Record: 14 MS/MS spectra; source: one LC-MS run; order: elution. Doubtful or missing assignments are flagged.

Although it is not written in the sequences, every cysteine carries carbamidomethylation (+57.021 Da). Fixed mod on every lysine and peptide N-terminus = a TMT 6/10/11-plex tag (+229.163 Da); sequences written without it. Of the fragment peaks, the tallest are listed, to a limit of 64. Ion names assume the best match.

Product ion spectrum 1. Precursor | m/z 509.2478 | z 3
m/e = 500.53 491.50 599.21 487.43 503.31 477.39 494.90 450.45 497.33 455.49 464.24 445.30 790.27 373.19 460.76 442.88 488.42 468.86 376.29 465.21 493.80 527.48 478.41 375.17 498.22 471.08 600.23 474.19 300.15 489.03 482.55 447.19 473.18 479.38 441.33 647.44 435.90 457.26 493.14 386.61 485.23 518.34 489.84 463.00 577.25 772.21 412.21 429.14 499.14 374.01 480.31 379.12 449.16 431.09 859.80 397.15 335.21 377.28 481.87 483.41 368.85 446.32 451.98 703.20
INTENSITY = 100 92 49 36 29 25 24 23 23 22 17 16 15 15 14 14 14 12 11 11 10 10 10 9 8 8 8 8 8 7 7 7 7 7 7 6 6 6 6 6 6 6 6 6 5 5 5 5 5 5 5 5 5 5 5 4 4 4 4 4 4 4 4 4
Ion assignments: {"y5²⁺": 300.15, "y3": 373.19, "y3 isotope": 374.01, "y7²⁺": 412.21, "b6²⁺": 464.24, "precursor-H2O³⁺": 503.31, "y5": 599.21, "y5 isotope": 600.23, "b4": 703.20, "b5": 790.27}
Hits:
  ECPSSHPEPTR (tentative, 45%)
  anything else (tentative, 55%)

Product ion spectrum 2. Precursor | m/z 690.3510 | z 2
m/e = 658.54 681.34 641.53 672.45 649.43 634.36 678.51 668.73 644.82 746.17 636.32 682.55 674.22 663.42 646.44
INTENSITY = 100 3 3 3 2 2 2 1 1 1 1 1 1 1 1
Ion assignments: none made
Hits: unidentified

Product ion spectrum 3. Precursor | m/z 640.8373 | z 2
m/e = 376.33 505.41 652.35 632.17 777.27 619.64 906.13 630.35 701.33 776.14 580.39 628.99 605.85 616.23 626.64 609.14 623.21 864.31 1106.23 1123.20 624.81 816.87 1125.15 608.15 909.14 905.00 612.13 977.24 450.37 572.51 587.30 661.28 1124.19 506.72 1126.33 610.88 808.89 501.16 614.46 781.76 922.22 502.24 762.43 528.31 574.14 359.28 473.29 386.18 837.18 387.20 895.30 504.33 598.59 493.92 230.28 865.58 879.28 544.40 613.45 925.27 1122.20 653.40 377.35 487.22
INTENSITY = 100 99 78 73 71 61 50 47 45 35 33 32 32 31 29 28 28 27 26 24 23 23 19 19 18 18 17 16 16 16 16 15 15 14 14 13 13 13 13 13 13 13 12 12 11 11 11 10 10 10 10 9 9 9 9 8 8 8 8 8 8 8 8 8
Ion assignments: {"b1": 359.28, "b2": 473.29, "a3": 544.40, "y4": 580.39, "precursor-H2O²⁺": 632.17, "b4": 701.33, "b5": 864.31, "y7": 922.22}
Hits:
  ENVEYIER (good, 85%)
  anything else (speculative, 15%)

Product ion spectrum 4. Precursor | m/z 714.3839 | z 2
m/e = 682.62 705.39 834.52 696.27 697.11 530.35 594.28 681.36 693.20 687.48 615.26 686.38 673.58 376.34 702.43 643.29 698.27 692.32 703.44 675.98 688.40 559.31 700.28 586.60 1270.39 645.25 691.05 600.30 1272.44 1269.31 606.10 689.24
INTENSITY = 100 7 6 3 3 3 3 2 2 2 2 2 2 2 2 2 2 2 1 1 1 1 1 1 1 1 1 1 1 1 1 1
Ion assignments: {"y1": 376.34, "b4": 673.58, "precursor-H2O²⁺": 705.39}
Hits:
  DDVNHNQK (speculative, 25%)
  EYNTPSMK (speculative, 10%)
  anything else (fair, 65%)
The evidence is split between these peptides.

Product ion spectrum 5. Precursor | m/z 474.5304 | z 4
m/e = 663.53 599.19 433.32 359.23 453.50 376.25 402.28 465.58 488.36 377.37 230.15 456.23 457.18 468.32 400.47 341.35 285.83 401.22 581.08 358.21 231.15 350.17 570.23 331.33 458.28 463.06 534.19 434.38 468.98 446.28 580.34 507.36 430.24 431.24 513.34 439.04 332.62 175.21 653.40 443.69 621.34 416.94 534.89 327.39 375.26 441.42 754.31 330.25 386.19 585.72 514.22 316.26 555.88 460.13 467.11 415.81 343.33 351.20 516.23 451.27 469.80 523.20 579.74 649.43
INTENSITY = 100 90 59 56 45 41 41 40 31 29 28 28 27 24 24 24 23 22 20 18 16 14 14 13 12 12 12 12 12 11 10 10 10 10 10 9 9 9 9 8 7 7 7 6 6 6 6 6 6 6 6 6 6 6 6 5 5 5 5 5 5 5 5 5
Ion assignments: {"y3²⁺": 285.83, "y4²⁺": 350.17, "y1-H2O": 358.21, "y1": 376.25, "y2": 433.32, "y2 isotope": 434.38, "b8³⁺": 488.36, "b5²⁺": 534.19, "y3": 570.23, "b6²⁺": 599.19, "b7²⁺": 663.53}
Hits:
  FKYGIEEHGK (good, 85%)
  anything else (speculative, 15%)

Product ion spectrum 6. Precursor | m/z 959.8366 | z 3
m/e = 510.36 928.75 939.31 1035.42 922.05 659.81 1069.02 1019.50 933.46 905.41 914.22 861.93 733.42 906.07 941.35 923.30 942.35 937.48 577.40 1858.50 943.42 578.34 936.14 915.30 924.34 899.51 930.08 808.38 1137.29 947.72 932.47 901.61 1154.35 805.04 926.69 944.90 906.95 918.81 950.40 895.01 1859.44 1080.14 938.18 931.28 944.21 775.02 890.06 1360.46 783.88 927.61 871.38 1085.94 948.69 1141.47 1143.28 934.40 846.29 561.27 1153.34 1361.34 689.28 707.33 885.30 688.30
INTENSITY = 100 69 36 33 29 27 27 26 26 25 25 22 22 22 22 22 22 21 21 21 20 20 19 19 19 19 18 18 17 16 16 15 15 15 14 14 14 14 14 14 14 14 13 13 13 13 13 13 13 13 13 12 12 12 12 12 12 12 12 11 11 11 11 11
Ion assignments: none made
Hits: unknown

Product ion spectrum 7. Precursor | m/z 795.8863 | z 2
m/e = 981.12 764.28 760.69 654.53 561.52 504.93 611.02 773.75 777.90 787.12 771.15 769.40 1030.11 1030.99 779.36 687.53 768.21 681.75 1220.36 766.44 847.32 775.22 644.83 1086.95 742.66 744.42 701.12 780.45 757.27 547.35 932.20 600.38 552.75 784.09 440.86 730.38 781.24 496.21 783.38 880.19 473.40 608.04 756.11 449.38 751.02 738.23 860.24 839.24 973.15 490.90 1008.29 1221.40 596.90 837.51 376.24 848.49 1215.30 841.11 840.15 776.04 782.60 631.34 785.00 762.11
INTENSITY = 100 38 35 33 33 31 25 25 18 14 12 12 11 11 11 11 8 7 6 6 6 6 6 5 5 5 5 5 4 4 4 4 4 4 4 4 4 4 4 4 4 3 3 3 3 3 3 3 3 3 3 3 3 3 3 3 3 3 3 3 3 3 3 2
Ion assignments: none made
Hits: unidentified

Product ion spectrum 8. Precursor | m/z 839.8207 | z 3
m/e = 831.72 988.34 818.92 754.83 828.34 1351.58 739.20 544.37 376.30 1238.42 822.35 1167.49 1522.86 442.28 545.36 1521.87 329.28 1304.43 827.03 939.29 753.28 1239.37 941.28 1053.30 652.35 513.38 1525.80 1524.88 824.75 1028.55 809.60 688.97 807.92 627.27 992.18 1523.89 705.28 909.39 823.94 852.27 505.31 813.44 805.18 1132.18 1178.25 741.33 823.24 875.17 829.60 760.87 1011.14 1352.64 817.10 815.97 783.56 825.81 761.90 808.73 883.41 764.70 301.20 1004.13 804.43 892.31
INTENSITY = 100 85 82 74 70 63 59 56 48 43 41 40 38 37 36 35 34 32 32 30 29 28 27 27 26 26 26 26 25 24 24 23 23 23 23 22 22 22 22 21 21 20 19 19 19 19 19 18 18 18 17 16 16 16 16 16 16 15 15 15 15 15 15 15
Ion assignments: none made
Hits: unknown

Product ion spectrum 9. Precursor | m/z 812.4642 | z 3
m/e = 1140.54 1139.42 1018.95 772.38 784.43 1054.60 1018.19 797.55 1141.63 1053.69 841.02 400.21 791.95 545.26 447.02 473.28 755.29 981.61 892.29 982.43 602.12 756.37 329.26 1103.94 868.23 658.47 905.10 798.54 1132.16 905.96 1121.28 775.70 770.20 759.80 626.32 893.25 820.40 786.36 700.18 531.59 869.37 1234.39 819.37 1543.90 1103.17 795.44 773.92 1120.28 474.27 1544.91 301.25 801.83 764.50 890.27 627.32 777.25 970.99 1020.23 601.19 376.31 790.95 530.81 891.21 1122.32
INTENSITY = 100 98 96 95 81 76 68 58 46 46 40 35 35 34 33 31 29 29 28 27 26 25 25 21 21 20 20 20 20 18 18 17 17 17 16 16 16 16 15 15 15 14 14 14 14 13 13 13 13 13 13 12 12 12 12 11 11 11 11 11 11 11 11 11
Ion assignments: none made
Hits: not identified

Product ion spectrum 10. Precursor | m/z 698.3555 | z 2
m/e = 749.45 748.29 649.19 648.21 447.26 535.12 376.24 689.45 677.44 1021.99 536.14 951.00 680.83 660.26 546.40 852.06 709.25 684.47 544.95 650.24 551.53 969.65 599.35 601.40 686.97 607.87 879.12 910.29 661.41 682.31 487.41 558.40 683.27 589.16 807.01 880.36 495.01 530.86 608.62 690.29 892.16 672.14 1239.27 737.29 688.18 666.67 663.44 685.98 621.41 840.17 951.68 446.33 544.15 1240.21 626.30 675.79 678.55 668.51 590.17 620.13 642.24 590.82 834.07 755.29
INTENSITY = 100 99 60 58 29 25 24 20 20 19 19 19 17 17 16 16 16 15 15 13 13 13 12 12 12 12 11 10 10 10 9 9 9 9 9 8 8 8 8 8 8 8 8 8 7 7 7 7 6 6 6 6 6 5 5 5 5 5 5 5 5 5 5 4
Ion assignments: none made
Hits: unassigned

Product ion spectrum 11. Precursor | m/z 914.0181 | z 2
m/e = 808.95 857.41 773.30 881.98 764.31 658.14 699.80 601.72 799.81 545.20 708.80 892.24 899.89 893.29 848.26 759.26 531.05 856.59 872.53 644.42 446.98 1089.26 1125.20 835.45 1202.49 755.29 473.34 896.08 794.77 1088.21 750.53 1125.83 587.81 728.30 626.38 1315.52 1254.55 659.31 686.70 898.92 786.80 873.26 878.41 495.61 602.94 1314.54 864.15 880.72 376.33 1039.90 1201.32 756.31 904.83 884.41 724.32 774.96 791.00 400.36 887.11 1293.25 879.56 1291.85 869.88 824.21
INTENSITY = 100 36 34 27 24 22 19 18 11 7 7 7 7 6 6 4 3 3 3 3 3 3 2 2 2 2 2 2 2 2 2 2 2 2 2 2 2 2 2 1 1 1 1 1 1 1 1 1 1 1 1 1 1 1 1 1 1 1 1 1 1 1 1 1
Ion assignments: none made
Hits: unassigned

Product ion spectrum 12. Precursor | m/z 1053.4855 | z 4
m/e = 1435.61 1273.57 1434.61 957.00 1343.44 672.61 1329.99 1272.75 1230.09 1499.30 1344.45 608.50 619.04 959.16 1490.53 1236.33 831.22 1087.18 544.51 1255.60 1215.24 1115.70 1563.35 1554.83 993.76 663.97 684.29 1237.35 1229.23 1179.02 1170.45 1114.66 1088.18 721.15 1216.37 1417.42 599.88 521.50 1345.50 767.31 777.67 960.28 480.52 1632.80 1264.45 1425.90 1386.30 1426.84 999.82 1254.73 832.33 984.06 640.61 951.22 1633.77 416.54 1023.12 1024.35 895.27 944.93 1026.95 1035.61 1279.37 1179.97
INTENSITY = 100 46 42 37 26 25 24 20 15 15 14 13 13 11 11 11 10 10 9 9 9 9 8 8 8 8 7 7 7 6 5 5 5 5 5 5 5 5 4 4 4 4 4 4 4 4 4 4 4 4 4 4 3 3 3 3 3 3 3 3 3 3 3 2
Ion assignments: {"b4": 684.29, "b5": 831.22, "b5 isotope": 832.33, "y25³⁺": 957.00, "b6": 959.16, "b6 isotope": 960.28, "y17²⁺": 984.06, "b7": 1087.18, "b7 isotope": 1088.18, "y20²⁺": 1179.02, "b8": 1215.24, "b8 isotope": 1216.37, "y21²⁺": 1229.23, "y10": 1236.33, "y10 isotope": 1237.35, "y22²⁺": 1272.75, "y23²⁺": 1329.99, "b9": 1343.44, "b9 isotope": 1344.45, "y25²⁺": 1434.61}
Hits:
  GSM[Oxidation]YM[Oxidation]QQQQPLLSTQDFNMAADIDPQNADVYHHR (good, 90%)

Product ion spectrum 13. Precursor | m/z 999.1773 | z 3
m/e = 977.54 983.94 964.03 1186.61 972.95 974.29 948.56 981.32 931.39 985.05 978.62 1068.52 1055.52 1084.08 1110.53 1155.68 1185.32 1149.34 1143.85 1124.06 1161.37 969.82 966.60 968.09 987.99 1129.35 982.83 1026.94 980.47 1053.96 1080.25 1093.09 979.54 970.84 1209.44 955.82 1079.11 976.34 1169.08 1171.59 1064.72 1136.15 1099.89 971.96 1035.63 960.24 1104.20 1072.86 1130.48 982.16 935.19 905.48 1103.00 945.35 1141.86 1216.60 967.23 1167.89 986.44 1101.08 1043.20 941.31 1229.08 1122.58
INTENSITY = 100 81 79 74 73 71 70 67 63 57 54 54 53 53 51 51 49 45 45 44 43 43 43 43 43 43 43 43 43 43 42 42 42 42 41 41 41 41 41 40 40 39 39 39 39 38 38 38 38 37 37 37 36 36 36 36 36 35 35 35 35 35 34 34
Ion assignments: none made
Hits: no confident match

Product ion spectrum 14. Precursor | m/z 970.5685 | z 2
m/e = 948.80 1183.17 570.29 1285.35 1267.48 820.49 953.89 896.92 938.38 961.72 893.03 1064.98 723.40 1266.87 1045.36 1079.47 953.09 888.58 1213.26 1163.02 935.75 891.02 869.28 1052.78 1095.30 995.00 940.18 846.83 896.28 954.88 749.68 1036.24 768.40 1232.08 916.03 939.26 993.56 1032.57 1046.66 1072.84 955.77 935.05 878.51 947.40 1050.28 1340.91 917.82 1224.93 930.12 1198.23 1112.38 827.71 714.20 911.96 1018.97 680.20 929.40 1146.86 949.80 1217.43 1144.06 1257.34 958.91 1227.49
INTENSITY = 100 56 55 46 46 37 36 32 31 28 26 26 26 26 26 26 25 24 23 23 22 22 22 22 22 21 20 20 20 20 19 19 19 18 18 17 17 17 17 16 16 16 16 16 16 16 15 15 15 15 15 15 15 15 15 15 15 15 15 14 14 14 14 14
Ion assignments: none made
Hits: no reliable match

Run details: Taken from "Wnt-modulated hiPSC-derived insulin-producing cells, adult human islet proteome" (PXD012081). The analysed material came from Homo sapiens. Recorded for this sample: run type: fraction series; material: hiPSC-derived pancreatic endocrine cells and adult pancreatic islets (mixed in TMT pool); extract: basic pH reversed-phase peptide fraction. The peptides result from digestion with trypsin. Measured on Orbitrap Fusion (CID). The fragment scans are low resolution (about ±0.5 m/z).